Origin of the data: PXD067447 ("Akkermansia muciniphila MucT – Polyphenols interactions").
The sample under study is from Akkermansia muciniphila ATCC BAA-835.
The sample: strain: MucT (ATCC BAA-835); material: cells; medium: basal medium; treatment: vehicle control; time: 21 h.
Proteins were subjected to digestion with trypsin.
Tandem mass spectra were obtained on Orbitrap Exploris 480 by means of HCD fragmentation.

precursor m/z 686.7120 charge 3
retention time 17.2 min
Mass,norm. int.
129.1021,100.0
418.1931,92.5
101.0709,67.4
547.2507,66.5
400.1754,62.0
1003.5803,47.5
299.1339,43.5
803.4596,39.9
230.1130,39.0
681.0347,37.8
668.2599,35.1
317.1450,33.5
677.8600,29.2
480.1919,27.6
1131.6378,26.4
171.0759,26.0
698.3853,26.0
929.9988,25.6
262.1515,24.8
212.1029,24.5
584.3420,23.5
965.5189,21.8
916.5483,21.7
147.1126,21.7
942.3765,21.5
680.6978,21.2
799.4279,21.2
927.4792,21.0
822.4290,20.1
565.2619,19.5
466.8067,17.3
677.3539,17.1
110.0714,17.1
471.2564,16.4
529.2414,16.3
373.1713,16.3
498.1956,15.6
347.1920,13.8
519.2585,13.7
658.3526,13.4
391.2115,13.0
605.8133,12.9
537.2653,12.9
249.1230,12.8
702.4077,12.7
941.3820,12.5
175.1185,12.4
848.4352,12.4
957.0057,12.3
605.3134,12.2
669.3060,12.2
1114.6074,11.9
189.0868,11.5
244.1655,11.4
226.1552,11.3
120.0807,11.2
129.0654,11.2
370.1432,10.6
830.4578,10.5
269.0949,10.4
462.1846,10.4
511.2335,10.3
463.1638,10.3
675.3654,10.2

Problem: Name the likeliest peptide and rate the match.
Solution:
1) KAAEALNTQQSLTNKLAEK, 0.99

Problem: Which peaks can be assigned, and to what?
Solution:
101.0709: immonium Q
129.1021: y1-H2O
147.1126: y1
347.1920: y3
391.2115: b8-H2O++
471.2564: b5
584.3420: b6
681.0347: precursor-NH3+++
698.3853: b7
702.4077: y6
799.4279: b8
803.4596: y7
916.5483: y8
927.4792: b9
929.9988: y17++
957.0057: y18-NH3++
965.5189: y18++
1003.5803: y9
1114.6074: y10-NH3
1131.6378: y10

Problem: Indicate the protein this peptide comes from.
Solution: Thioredoxin domain-containing protein (Amuc_1484, B2UL33), residues 139 to 157.

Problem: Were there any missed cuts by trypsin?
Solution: No cut occurred after K1 and K15, so the count is 2.